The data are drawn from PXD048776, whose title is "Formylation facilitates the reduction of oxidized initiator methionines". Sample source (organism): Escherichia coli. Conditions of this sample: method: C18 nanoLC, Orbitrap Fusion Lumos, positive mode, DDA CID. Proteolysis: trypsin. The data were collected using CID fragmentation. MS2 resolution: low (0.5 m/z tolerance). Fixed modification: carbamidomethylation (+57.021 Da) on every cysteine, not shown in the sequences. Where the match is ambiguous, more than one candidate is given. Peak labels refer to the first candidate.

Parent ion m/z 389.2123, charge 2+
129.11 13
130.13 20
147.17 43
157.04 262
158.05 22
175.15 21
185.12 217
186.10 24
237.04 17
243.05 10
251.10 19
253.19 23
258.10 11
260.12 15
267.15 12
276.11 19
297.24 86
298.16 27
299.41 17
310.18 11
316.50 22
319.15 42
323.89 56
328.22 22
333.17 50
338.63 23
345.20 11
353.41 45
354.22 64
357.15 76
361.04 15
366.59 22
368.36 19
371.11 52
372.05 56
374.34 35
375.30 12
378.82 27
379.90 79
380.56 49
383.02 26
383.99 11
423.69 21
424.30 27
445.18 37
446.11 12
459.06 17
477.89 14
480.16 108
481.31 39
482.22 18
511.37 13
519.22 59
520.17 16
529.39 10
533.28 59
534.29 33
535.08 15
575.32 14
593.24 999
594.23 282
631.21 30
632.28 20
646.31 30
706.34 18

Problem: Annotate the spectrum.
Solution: 147.17 y1; 333.17 y3; 480.16 y4; 593.24 y5; 297.24 y5²⁺; 185.12 b2; 445.18 b4; 631.21 b6; 130.13 y1-NH3; 157.04 a2; 446.11 b4 isotope; 481.31 y4 isotope; 594.23 y5 isotope

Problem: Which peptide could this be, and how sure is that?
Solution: ALLM[+15.9949]GEK, 99%

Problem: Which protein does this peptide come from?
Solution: Multiphosphoryl transfer protein (fruB, P69812), residues 137 to 143.

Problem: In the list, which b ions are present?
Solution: b2, b4 and b6.

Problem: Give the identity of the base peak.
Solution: The annotation at m/z 593.24 is y5, which stands for the last 5 residues (LMGEK), charge 1+.